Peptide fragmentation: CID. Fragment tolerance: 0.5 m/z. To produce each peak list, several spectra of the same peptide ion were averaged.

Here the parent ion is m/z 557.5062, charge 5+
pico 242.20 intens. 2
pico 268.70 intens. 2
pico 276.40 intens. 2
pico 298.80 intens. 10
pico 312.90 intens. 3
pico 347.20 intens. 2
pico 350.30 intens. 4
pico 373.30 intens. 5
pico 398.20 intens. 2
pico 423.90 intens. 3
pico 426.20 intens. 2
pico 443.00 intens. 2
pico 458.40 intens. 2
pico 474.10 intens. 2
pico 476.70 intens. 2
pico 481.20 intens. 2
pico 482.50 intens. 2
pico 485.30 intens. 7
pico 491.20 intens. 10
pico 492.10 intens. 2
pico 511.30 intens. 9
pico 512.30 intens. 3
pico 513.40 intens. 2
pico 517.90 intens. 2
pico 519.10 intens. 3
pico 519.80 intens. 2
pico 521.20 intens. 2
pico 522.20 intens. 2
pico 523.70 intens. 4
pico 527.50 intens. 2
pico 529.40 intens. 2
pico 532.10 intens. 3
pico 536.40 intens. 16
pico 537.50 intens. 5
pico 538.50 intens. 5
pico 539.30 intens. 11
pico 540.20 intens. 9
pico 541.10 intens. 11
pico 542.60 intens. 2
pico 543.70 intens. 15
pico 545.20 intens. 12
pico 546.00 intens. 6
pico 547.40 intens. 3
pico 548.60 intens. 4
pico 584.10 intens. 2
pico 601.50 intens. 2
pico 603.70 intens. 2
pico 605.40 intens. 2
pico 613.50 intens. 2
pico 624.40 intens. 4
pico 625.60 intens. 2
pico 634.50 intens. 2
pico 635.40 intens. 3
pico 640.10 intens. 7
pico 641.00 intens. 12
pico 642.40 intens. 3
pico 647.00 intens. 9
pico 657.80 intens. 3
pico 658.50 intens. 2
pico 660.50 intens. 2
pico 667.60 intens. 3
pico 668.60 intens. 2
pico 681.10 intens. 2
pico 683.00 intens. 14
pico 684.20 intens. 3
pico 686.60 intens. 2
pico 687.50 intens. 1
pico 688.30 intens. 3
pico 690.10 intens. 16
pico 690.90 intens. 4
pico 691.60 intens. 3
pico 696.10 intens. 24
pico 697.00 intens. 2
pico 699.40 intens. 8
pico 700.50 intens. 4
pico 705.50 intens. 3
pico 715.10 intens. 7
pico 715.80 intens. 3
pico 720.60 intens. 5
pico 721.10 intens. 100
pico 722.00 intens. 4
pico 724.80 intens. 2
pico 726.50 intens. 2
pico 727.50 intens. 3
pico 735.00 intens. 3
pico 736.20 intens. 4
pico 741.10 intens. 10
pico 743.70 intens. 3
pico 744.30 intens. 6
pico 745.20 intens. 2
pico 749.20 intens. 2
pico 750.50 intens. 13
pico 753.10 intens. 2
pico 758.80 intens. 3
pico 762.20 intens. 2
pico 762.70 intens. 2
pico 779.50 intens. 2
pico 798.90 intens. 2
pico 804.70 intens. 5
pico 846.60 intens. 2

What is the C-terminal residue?
Lysine, written K.

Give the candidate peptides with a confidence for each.
- IHFLLNEDALKDAKDLTFYYLIK (99%)

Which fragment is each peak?
* 373.30 = y3
* 536.40 = y4
* 699.40 = y5
* 683.00 = y17+++
* 721.10 = y18+++
* 398.20 = b3
* 511.30 = b4
* 624.40 = b5
* 741.10 = b13++
* 647.00 = b17+++
* 512.30 = b4 isotope
* 537.50 = y4 isotope
* 625.60 = b5 isotope
* 700.50 = y5 isotope

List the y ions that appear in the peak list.
y3, y4, y5, y17 and y18.

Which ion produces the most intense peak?
That peak, m/z 721.10, is y18+++: the last 18 residues (NEDALKDAKDLTFYYLIK), charge 3+.

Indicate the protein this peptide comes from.
Alpha-1-macroglobulin (A1m, Q63041), residues 477 to 499.